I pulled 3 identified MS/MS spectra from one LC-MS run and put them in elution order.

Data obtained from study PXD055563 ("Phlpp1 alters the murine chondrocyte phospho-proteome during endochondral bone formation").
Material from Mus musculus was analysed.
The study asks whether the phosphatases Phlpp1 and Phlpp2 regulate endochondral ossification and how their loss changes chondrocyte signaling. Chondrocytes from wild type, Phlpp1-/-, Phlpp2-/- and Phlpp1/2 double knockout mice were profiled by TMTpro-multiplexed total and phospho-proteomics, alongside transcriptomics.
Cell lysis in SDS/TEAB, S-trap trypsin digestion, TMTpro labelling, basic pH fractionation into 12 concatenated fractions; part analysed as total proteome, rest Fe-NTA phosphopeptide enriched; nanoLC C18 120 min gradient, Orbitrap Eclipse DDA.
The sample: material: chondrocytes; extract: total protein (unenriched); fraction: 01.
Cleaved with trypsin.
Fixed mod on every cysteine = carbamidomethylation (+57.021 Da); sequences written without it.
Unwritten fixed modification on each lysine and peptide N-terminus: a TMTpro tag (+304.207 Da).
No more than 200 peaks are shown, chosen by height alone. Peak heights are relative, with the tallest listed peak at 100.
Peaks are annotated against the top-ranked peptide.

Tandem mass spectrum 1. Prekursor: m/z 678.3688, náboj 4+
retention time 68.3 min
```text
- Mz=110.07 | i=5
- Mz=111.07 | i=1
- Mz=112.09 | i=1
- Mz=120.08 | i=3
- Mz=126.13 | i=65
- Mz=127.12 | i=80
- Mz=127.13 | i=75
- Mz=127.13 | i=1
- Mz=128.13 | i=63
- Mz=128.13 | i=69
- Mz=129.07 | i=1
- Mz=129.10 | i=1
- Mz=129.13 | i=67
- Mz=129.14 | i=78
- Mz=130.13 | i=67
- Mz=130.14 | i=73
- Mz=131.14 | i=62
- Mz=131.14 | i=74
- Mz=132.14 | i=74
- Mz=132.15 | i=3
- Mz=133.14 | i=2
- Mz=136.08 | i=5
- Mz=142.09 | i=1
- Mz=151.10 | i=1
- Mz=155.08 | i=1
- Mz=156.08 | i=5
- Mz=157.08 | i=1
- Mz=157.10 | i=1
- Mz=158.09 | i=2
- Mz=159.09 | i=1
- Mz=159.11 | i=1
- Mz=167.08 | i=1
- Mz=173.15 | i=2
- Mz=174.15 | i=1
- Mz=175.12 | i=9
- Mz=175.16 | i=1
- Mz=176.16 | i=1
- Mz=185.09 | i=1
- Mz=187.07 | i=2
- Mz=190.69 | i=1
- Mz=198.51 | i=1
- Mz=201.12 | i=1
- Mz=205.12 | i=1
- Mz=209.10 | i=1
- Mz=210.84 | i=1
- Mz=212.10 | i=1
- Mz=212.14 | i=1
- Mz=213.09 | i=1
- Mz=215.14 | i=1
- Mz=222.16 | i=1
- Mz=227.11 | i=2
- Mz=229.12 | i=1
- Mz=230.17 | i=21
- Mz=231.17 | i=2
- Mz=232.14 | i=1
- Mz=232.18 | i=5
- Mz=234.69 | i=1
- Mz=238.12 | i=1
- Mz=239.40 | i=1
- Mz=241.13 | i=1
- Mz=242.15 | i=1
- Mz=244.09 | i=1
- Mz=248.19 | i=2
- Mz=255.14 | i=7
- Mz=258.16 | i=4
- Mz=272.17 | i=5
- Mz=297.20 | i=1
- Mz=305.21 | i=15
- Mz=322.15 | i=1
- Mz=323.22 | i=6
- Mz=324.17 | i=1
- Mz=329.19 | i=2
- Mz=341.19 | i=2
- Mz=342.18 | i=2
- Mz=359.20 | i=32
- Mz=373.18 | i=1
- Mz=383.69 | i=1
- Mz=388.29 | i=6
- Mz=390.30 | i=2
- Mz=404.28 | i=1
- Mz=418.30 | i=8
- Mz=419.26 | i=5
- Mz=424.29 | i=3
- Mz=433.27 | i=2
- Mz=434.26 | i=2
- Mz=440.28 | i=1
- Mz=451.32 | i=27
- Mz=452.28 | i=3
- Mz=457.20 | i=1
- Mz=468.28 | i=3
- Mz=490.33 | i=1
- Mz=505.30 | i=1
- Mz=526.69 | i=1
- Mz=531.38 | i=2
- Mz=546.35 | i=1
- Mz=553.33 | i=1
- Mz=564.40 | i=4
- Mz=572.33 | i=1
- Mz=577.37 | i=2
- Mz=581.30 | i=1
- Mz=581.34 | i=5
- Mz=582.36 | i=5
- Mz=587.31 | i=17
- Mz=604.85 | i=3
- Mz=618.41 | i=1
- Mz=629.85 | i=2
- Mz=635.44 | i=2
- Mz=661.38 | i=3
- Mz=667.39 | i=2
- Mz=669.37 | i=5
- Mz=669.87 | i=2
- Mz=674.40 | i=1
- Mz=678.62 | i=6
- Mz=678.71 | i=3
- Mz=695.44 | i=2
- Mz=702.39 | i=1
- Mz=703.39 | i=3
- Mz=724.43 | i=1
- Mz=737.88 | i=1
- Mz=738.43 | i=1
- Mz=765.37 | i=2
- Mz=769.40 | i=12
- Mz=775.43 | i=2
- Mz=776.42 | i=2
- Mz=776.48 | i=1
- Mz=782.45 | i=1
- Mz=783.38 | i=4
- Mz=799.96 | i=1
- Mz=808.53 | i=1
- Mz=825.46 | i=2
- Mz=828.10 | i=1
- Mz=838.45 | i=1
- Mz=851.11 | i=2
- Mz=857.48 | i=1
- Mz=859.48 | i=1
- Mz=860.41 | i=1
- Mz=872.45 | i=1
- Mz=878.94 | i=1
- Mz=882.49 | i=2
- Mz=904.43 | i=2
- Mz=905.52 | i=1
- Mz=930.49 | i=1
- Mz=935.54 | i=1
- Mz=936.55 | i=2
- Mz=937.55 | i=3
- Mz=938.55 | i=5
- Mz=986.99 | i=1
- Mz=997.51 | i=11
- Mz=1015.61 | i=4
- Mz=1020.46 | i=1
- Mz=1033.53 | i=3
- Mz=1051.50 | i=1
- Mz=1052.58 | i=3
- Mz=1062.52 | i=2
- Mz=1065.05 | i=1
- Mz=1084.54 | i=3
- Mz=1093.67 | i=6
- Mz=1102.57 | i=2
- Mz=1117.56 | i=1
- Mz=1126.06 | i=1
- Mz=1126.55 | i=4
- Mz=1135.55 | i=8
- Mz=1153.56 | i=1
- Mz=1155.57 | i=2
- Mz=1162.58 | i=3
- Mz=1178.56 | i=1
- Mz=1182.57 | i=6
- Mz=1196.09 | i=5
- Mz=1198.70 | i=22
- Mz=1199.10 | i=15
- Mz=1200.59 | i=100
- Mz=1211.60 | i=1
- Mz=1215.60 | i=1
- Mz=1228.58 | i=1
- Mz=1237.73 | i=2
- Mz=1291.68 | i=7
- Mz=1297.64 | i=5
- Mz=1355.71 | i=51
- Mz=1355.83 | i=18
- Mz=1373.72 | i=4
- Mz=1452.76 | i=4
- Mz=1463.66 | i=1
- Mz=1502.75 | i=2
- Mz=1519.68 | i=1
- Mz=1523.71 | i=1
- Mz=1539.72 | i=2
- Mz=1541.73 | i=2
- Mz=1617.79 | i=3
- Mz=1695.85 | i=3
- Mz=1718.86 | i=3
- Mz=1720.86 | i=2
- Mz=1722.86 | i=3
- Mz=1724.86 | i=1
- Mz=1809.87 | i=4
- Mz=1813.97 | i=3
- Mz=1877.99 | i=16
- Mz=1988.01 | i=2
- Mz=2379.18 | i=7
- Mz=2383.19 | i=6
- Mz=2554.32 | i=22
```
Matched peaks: y1+ 451.32; y2+ 582.36; y3+ 695.44; y4+ 808.53; y6+ 1093.67; y7++ 604.85; y8++ 669.37; y9+ 1452.76; y11+ 1695.85; b1+ 468.28; b3+ 1015.61; b4++ 572.33; b5++ 629.85; b6+ 1373.72; b7+ 1502.75; b8+ 1617.79; b12++ 1065.05; b6-H2O+ 1355.71; b9-NH3++ 878.94; a1+ 440.28; Imm-R-NH3 112.09; Imm-Y 136.08; whole tag 305.21; reporter ion 126.13; reporter ion 127.12; reporter ion 127.13; reporter ion 127.13; reporter ion 128.13; reporter ion 128.13; reporter ion 129.13; reporter ion 129.14; reporter ion 130.13; reporter ion 130.14; reporter ion 131.14; reporter ion 131.14; reporter ion 132.14; reporter ion 132.15; reporter ion 133.14
Suggested sequence: YKDQDDEDRELIMK (confidence 99%)
Elemental formula: C99[13C]21H195N23[15N]6O38S
Likely interfering peptide: FTTDLDSPR, charge 2, m/z 678.36; its peaks: y1+ 175.12; y2+ 272.17; y3+ 359.20; b2+ 553.33; y5+ 587.31; b4+ 769.40; b5+ 882.49; y8+ 904.43; b6+ 997.51; b7+ 1084.54

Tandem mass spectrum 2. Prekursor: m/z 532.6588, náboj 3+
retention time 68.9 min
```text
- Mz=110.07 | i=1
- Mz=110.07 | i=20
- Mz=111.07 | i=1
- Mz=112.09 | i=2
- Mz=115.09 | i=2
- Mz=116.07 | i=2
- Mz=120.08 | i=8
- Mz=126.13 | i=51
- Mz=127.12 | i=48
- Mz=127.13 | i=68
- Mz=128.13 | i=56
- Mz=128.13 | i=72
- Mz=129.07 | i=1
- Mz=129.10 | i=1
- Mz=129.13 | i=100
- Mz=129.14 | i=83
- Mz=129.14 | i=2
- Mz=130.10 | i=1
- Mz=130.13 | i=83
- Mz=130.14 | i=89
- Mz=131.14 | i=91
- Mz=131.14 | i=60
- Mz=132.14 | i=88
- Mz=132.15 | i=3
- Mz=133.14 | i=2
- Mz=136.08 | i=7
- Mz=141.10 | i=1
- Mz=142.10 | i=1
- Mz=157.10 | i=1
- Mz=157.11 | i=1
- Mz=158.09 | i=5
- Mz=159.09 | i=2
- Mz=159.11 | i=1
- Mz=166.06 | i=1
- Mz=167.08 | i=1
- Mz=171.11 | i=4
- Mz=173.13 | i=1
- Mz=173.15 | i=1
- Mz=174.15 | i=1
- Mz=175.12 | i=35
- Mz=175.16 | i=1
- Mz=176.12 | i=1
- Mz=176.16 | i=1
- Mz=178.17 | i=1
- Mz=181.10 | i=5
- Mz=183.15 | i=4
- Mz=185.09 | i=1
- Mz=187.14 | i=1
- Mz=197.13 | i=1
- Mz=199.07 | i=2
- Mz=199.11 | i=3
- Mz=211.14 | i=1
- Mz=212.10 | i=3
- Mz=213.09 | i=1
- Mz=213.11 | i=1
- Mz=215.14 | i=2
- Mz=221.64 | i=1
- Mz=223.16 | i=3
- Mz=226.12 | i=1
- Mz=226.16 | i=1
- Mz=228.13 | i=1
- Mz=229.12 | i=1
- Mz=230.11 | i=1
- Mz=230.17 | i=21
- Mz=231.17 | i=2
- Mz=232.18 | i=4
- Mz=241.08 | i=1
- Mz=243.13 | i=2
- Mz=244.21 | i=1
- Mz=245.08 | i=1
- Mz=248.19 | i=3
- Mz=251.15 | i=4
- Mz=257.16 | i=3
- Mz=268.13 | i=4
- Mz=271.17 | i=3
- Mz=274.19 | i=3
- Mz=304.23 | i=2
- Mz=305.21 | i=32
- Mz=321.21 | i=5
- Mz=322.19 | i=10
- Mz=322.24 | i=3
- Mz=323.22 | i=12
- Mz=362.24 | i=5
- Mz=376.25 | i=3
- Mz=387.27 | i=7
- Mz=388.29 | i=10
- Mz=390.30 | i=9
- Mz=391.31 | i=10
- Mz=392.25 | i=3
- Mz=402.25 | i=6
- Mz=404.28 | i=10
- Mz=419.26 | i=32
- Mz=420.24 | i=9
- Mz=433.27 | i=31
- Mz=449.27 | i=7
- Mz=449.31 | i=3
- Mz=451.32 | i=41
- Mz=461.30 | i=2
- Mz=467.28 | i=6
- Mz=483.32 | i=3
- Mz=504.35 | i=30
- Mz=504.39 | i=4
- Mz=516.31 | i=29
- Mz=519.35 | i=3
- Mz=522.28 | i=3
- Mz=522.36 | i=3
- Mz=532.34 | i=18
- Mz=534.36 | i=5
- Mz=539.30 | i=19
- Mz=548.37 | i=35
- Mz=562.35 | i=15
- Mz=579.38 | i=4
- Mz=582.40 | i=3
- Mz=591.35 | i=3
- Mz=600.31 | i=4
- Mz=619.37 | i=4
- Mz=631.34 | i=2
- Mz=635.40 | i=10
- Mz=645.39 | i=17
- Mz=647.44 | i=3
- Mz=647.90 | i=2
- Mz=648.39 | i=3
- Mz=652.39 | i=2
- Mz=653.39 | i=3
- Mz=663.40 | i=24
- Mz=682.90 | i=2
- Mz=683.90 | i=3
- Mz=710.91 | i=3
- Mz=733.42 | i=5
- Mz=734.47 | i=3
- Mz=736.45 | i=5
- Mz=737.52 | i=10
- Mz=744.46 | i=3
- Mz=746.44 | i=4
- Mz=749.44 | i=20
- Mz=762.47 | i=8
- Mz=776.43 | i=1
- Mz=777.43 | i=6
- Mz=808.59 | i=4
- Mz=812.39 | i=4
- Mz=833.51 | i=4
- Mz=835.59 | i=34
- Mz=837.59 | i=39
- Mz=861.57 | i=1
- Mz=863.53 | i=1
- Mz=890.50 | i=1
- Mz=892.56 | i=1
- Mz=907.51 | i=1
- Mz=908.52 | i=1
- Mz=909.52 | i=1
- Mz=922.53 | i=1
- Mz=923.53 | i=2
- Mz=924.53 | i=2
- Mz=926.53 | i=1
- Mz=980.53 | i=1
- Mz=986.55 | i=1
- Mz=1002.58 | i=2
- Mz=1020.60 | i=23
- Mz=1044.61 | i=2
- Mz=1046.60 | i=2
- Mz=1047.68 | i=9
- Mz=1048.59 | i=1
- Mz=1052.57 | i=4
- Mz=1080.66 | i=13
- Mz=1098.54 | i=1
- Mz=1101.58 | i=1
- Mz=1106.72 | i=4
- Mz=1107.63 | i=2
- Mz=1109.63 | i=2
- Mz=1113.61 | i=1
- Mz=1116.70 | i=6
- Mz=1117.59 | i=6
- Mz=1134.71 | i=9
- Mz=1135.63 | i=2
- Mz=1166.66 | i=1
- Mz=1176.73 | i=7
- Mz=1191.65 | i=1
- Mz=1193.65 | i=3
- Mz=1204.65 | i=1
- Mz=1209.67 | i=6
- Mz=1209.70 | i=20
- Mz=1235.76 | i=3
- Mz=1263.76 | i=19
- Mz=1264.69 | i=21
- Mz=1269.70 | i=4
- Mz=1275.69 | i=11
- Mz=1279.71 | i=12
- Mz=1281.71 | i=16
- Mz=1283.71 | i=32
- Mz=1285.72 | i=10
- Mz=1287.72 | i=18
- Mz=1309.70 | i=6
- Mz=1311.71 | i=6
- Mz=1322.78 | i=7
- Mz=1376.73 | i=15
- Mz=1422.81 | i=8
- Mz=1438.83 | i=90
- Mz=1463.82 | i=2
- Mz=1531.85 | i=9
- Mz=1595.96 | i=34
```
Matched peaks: y1+ 175.12; y2+ 274.19; y3+ 387.27; y4+ 516.31; y5+ 631.34; y7+ 1176.73; b1+ 420.24; b3++ 483.32; b4+ 1080.66; b5+ 1209.70; b6+ 1322.78; y1-H2O+ 157.11; y1-NH3+ 158.09; y2-NH3+ 257.16; a1+ 392.25; prec+ 1595.96; Imm-R-NH3 112.09; whole tag 305.21; reporter ion 126.13; reporter ion 127.12; reporter ion 127.13; reporter ion 128.13; reporter ion 128.13; reporter ion 129.13; reporter ion 129.14; reporter ion 129.14; reporter ion 130.13; reporter ion 130.14; reporter ion 131.14; reporter ion 131.14; reporter ion 132.14; reporter ion 132.15; reporter ion 133.14; y1+ isotope 176.12
Suggested sequence: DLKDEIVR (confidence 90%)
Elemental formula: C58[13C]14H124N14[15N]4O21

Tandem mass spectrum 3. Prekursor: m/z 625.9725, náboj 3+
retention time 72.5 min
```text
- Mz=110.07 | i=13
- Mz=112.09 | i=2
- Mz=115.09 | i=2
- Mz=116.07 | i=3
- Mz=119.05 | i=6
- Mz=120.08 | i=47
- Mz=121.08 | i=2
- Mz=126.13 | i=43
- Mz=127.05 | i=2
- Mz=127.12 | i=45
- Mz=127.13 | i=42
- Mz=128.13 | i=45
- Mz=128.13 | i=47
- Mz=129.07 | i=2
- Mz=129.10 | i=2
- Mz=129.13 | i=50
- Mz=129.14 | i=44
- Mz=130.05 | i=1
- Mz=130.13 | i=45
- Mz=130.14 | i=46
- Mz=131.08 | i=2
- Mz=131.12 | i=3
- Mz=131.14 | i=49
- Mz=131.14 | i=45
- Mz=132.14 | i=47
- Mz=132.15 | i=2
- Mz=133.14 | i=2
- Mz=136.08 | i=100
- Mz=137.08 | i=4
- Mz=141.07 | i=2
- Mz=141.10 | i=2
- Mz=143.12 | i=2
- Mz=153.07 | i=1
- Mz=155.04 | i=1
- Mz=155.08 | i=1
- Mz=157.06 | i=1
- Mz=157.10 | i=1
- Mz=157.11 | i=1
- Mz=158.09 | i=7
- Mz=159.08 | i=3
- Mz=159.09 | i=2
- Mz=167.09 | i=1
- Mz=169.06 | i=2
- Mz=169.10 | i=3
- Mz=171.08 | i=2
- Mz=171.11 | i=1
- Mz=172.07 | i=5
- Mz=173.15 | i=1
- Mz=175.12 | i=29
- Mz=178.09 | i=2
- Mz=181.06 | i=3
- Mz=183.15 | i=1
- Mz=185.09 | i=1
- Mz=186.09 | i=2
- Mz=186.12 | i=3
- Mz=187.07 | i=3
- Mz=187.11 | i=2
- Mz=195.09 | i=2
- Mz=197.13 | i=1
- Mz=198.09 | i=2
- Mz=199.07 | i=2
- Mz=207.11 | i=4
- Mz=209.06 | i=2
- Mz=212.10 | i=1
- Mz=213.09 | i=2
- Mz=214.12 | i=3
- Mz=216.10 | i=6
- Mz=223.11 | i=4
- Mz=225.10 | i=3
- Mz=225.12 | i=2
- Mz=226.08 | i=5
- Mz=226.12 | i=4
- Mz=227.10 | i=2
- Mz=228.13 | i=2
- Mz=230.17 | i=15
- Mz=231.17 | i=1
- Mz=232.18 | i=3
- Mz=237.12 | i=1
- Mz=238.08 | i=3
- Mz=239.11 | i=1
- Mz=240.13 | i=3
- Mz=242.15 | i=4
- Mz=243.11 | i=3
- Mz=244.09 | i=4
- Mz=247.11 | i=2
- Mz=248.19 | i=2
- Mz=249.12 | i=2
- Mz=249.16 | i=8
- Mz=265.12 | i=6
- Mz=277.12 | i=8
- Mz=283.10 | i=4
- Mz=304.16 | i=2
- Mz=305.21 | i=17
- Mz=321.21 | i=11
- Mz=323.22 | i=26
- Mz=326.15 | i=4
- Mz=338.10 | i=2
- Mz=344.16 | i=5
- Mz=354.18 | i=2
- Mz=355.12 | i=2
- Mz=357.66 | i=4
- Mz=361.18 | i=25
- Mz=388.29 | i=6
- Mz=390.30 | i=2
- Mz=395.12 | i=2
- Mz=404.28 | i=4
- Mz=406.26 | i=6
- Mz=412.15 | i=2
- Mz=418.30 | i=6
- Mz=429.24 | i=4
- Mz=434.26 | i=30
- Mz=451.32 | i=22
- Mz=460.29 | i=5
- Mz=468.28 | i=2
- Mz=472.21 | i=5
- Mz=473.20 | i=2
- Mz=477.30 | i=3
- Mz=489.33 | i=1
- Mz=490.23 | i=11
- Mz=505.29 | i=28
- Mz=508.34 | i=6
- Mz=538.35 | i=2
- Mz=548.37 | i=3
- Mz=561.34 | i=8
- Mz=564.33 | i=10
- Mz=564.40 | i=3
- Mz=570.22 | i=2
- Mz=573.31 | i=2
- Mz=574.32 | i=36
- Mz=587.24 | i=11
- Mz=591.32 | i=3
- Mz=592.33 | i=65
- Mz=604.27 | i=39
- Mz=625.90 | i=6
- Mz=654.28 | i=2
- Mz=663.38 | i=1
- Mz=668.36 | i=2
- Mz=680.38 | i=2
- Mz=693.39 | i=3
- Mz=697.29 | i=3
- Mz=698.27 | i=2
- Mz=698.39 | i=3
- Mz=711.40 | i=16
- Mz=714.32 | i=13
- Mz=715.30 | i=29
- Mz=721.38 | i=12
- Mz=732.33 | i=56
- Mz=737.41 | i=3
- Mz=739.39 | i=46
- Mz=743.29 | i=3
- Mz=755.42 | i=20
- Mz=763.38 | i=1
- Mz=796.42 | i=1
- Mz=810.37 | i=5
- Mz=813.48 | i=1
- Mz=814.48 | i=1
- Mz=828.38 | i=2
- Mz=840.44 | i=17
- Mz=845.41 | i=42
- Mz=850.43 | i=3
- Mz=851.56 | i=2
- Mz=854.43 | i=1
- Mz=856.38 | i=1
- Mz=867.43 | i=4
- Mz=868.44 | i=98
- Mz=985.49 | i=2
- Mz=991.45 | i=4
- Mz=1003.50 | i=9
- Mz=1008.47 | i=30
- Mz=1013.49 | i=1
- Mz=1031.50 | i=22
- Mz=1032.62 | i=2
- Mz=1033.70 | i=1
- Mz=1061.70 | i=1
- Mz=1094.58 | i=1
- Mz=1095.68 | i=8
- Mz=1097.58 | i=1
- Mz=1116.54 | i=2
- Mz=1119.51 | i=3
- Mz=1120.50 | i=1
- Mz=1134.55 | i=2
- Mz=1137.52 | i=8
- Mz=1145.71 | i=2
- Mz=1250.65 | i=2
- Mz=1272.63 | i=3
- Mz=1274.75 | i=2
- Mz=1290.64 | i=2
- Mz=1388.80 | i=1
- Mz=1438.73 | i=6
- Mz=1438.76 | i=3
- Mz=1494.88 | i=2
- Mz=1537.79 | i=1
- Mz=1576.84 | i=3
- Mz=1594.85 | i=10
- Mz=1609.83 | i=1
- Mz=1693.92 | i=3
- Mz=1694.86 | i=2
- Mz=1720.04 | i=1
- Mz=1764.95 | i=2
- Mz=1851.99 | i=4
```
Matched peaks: y1+ 175.12; y2+ 304.16; y3+ 361.18; y4+ 490.23; y5+ 604.27; y6+ 732.33; y7+ 845.41; y8+ 1008.47; y9+ 1137.52; b1+ 434.26; b2+ 505.29; b3+ 592.33; b4+ 739.39; b5+ 868.44; b6+ 1031.50; y1-H2O+ 157.11; y1-NH3+ 158.09; y3-NH3+ 344.16; y4-H2O+ 472.21; y4-NH3+ 473.20; y5-NH3+ 587.24; y6-H2O+ 714.32; y6-NH3+ 715.30; y6-H2O++ 357.66; y7-NH3+ 828.38; y8-NH3+ 991.45; y9-H2O+ 1119.51; y9-NH3+ 1120.50; b3-H2O+ 574.32; b4-H2O+ 721.38; b5-H2O+ 850.43; b6-H2O+ 1013.49; a1+ 406.26; a2+ 477.30; a3+ 564.33; a4+ 711.40; a5+ 840.44; a6+ 1003.50; int AS-CO 131.08; int AS-H2O 141.07; int AS 159.08; int EG-H2O 169.06; int EG 187.07; int NE-CO 216.10; int NE-H2O 226.08; int LQ 242.15; int QN 243.11; int NE 244.09; int FE-CO 249.12; int FE 277.12; Imm-R-NH3 112.09; Imm-F 120.08; Imm-Y 136.08; whole tag 305.21; reporter ion 126.13; reporter ion 127.12; reporter ion 127.13; reporter ion 128.13; reporter ion 128.13; reporter ion 129.13; reporter ion 129.14; reporter ion 130.13; reporter ion 130.14; reporter ion 131.14; reporter ion 131.14; reporter ion 132.14; reporter ion 132.15; reporter ion 133.14; Imm-F isotope 121.08; Imm-Y isotope 137.08
Suggested sequence: EASFEYLQNEGER (confidence 99%)
Elemental formula: C75[13C]7H123N19[15N]2O29